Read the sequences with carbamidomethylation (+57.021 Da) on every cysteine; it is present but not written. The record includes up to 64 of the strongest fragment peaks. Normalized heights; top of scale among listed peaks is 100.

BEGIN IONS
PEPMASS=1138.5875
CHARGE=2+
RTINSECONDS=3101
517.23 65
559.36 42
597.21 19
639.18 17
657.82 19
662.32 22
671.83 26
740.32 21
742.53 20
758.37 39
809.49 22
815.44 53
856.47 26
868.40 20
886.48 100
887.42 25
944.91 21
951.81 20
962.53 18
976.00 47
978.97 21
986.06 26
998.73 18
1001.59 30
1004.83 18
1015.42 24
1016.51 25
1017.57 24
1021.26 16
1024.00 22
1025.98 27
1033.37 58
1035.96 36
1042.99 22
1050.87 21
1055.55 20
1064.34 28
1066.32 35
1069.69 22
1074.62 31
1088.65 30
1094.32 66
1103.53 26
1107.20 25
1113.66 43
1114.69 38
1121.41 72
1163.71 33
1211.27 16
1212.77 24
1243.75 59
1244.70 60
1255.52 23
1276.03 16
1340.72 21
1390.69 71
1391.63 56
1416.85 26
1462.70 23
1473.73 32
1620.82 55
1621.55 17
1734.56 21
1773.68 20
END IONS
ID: INEKGDFNDEIDAGIKAGIEK
Confidence in the match: toss-up, 50%
Other contenders: INEKGDFNDEIDAGLKAGIEK, toss-up, 50%
Interpreted peaks (best match): 517.23 = y(5), 758.37 = y(7), 815.44 = y(8), 886.48 = y(9), 1001.59 = y(10), 1243.75 = y(12), 1734.56 = y(16), 1033.37 = b(9), 1390.69 = b(12), 740.32 = y(7)-H2O, 1340.72 = y(13)-H2O, 639.18 = b(6)-H2O, 1015.42 = b(9)-H2O, 1016.51 = b(9)-NH3, 868.40 = y(9)-H2O or y(16)^2, 887.42 = y(9) 13C, 1391.63 = b(12) 13C

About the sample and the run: Label-free quantitative proteomics of the free-living diazotroph Azotobacter chroococcum grown under nitrogen-fixing (diazotrophic) and/or phosphorus-mobilizing conditions. Cells were sampled at matched growth and consumption rates to compare proteome changes between conditions. The dataset was later reanalysed to test how statistical methods affect functional enrichment. Recorded for this sample: organism: Azotobacter chroococcum; strain: NCIMB 8003; material: cells. Protease used: trypsin. Note that the data were acquired on Orbitrap Fusion with CID fragmentation. Fragment masses are of low resolution, good to about 0.5 m/z.